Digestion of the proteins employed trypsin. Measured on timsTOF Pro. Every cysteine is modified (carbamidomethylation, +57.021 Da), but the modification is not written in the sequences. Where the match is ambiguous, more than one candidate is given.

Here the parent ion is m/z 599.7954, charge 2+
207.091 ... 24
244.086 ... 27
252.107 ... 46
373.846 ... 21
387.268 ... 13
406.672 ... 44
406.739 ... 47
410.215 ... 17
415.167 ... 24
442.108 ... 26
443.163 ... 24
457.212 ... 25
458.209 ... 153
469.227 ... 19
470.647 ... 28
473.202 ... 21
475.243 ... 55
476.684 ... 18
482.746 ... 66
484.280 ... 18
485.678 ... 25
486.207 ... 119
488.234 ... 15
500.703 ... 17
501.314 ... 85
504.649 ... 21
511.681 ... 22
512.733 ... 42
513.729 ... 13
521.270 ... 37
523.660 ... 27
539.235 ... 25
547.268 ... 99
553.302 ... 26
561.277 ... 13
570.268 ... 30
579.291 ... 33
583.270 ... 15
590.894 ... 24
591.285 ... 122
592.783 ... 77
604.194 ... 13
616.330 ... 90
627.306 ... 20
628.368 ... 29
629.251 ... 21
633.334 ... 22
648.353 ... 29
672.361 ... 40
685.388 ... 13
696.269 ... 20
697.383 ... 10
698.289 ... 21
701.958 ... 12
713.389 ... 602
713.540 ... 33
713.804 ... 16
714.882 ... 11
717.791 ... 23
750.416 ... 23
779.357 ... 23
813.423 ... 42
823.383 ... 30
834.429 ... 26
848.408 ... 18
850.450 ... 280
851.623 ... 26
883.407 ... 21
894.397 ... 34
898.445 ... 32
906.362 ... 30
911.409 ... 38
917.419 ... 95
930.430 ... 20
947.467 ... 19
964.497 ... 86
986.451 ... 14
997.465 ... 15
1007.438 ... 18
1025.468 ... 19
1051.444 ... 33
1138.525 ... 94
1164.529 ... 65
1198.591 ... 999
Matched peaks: y3+ +VLR (387.268), y4+ +N (501.314), y5+ +D (616.330), y6+ +P (713.389), y7+ +H (850.450), y8+ +N (964.497), y8++ (482.746), b4+ (486.207), b5+ +P (583.270), b6+ +D (698.289), b7++ +N (406.672), b8+ +V (911.409), y4-NH3+ (484.280), y8-NH3+ (947.467), b9-NH3+ (1007.438), a8+ (883.407), precursor-NH3++ (591.285), precursor+ (1198.591)
Ranked matches:
1) AYNHPDNVLR | 99%
Modified residues: none
Formula: C52H79N17O16
Intensity explained: 56%
Cleavages seen: 7 of 9
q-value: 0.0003
Measured neutral mass: 1197.576 Da
Order not fixed by the main ion series: A1-Y2, L9-R10